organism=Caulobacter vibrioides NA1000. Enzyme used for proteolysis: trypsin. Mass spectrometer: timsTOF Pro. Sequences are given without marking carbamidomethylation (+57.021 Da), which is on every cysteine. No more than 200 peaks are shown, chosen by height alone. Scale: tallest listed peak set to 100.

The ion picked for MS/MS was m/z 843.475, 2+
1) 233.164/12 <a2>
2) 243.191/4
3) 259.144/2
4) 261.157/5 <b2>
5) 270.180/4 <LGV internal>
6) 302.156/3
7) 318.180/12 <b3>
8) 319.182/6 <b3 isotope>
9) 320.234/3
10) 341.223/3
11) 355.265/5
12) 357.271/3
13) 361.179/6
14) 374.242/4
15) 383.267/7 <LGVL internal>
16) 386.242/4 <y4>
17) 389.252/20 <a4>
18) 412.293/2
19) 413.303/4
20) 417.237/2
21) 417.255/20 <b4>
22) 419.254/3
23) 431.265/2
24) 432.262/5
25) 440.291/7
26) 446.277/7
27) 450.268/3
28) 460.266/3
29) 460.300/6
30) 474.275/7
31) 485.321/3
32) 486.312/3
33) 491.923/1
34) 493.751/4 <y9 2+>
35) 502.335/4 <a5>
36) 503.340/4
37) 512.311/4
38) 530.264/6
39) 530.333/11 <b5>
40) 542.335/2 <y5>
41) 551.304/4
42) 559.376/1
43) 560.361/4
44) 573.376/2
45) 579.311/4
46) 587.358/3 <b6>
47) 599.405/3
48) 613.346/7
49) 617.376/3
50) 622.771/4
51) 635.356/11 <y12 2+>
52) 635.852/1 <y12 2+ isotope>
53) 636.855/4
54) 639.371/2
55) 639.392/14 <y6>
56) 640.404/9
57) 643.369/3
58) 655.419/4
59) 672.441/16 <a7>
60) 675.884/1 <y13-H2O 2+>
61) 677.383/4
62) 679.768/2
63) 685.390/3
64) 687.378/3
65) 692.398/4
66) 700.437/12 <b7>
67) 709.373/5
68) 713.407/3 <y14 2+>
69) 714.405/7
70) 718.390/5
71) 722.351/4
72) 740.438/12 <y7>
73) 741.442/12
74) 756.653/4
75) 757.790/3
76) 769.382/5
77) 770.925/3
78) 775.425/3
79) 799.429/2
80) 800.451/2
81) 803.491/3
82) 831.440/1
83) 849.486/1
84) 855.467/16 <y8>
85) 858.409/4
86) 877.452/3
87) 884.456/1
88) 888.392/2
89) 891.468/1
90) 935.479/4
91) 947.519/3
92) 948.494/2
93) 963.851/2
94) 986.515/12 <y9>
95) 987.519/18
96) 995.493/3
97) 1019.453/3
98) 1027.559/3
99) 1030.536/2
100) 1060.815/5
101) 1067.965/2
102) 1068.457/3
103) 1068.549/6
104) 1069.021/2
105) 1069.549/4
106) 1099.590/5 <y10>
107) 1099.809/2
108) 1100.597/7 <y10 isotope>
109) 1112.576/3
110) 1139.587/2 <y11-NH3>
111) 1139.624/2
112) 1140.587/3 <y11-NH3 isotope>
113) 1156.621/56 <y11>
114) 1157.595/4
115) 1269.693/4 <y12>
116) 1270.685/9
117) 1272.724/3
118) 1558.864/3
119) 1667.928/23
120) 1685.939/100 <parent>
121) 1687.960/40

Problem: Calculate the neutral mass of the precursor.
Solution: 1684.935 Da. Working: subtract the proton mass 1.00728 from the m/z, then multiply by 2.

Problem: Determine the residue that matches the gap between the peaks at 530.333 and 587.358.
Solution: A residue mass of 57.021, that of glycine (G), matches the observed gap of 57.025.

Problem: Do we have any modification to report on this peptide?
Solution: No, nothing to report.

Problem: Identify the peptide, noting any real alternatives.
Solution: FLGVLGLMDTPRPAAK
ID confidence: 99%

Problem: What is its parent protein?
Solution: P-type Zn(2+) transporter (CCNA_02811, A0A0H3CA19), residues 489 to 504.